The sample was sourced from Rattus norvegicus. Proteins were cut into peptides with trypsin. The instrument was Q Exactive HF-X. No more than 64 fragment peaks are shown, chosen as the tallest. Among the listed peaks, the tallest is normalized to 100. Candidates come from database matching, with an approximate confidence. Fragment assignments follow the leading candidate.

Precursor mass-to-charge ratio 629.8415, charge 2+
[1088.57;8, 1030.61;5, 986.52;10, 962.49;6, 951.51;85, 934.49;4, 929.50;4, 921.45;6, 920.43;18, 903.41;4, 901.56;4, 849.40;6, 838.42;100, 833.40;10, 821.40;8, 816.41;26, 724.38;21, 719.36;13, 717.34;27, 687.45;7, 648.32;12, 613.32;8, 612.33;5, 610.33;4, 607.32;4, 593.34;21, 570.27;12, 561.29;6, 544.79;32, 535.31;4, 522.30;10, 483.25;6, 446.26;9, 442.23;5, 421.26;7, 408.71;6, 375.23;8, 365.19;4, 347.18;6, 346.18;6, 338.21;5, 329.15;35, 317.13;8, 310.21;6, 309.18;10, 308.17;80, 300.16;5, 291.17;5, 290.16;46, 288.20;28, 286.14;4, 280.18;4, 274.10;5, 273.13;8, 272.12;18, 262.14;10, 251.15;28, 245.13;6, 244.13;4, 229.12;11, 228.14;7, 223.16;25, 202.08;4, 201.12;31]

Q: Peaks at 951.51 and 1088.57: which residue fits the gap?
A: The distance between the peaks is 137.06, which fits the residue mass of histidine (H), 137.06.

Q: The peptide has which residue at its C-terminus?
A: Arginine [R].

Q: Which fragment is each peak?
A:
838.42	y7
951.51	y8
308.17	b3
290.16	b3-H2O
544.79	y9 2+
251.15	internal LH
593.34	y5
724.38	y6
719.36	b7-H2O
648.32	b6-H2O
522.30	y4
375.23	y3
821.40	y7-NH3
1088.57	y9
317.13	internal NMA
421.26	b4
280.18	a3
934.49	y8-NH3
365.19	internal HLN

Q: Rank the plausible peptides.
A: GLHLNMAFISR
Confidence in the match: 99%

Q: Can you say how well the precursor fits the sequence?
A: Theoretical m/z = 629.8399, thus error = +2.6 ppm.

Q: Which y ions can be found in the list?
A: y3, y4, y5, y6, y7, y8 and y9.